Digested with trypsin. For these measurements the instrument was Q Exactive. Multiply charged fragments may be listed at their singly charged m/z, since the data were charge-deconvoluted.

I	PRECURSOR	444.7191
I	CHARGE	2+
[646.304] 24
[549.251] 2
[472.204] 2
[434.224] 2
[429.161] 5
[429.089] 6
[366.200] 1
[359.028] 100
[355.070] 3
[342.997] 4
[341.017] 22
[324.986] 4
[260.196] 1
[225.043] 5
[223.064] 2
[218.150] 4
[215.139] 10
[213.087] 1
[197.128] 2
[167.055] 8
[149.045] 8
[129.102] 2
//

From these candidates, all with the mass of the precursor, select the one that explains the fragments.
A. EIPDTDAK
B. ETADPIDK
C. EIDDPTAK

EIPDTDAK, choice A.

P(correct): 99%
Marked peaks: 218.15 -> y2, 434.22 -> y4, 549.25 -> y5, 646.30 -> y6, 129.10 -> y1-H2O, 215.14 -> a2